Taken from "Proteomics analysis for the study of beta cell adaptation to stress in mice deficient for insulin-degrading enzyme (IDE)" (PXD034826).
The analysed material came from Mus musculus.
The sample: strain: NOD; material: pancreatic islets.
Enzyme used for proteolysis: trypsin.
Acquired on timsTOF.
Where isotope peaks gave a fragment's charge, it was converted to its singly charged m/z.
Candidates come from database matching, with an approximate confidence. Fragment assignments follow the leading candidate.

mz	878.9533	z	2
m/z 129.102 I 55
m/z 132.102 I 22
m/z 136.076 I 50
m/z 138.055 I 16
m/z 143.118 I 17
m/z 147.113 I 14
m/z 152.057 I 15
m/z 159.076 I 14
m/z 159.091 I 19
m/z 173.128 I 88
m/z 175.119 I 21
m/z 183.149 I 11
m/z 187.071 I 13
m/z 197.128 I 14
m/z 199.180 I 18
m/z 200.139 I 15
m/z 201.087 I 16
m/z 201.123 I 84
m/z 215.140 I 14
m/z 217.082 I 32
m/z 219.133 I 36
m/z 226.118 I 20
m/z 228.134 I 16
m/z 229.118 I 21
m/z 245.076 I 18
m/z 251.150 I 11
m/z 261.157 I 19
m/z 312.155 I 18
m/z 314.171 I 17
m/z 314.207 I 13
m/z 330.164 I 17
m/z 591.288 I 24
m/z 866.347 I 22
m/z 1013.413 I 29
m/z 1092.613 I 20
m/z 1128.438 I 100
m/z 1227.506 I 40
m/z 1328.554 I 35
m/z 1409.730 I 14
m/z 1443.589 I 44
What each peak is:
* 132.10 = y1
* 201.12 = y2-H2O
* 219.13 = y2
* 330.16 = y3-H2O
* 1092.61 = b10
* 1409.73 = b13
Best match: KLFIGGLSFETTDESL (0.90)
Modified residues: none
Formula: C80H125N17O27
Mass error: -0.6 ppm
Share of listed intensity explained: 18%
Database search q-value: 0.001
Taxon: Mus musculus
Precursor neutral mass: 1755.892 Da
Cleavage: one end was not made by the enzyme